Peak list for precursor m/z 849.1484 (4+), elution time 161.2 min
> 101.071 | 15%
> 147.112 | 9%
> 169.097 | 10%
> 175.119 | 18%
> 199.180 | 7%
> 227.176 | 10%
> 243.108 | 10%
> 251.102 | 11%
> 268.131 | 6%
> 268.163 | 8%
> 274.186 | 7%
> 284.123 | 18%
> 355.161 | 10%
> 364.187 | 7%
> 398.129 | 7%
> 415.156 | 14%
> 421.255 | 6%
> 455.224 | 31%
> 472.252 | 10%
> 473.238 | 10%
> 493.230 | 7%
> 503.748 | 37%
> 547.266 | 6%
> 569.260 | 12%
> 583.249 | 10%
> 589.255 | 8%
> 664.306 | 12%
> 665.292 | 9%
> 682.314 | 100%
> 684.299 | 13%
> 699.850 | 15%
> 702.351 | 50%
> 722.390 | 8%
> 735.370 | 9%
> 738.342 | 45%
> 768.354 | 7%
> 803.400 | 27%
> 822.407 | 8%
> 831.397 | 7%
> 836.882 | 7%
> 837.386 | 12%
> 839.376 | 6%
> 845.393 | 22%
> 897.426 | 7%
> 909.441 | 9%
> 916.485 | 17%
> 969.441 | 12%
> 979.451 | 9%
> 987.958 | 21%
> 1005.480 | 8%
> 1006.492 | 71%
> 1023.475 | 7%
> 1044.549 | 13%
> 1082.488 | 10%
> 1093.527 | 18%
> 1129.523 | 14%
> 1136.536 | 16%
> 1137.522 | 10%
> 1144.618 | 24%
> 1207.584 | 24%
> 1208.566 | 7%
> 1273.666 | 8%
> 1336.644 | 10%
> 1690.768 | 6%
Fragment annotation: 175.12: y1, 274.19: y2, 421.26: y3, 822.41: y7, 909.44: y8, 455.22: y8++, 1006.49: y9, 503.75: y9++, 1093.53: y10, 547.27: y10++, 845.39: y15++, 987.96: y18++, 1129.52: y21++, 243.11: b3, 415.16: b5, 583.25: b7, 682.31: b8, 1136.54: b12, 836.88: y15-NH3++, 979.45: y18-NH3++, 398.13: b5-NH3, 664.31: b8-H2O, 665.29: b8-NH3, 169.10: int PA, 268.16: int PAV, 284.12: int DPA, 355.16: int PEQ, 569.26: int PADPST, 101.07: imm. Q, 837.39: y15-NH3++ isotope
Candidate: GGQGDPAVPTQQPADPSTPEQQNSPSGSEQFVR (high, 90%)
Modifications: none
Precursor error: +4.1 ppm
Matched intensity: 56%
Backbone bonds with an ion: 14 of 32
Protein: Zinc finger protein 185 (ZNF185, O15231)

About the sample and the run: Taxon: Homo sapiens. Conditions of this sample: material: primary fallopian tube epithelial cells. enzyme=trypsin. Method used for fragmentation: HCD.